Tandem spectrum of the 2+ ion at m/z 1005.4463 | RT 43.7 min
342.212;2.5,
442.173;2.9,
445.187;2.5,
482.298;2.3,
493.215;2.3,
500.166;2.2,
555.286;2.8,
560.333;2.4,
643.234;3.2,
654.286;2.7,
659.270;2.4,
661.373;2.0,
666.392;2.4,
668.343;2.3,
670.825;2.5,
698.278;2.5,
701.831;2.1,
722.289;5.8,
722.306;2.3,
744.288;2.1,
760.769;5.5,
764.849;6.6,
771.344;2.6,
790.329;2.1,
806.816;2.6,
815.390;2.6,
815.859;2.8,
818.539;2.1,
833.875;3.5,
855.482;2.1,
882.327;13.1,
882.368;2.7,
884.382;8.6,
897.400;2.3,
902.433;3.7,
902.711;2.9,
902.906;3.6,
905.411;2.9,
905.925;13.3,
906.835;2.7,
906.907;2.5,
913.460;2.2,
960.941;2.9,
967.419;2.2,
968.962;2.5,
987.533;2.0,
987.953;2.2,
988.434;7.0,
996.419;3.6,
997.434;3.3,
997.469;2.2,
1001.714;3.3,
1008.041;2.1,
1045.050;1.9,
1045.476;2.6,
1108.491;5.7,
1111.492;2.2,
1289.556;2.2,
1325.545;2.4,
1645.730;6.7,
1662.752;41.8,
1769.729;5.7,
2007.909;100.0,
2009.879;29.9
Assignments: 722.289 (y6); 882.327 (y7); 1108.491 (y9); 1662.752 (y14); 905.411 (y15 2+); 1645.730 (y14-NH3); 884.382 (b8-H2O); 997.469 (b9-H2O); 996.419 (precursor-H2O 2+); 2009.879 (precursor)
Candidate peptides:
1) EAFPDNDIILC[Carbamidomethyl]DGTC[Carbamidomethyl]NR, 0.90
Chemical formula: C82H128N24O31S2
Calculated mass: 2008.8619 Da
Error: +8.0 ppm
Backbone bonds with an ion: 5 of 16
Observed mass: 2008.878 Da
Residues the ladder does not order: E1-A2, P4-I8, D12-R17

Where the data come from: The sample analysed here came from Arabidopsis thaliana. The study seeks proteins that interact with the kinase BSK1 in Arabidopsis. The digesting enzyme was trypsin. Peptides were fragmented with CID and the spectra were recorded on timsTOF Pro.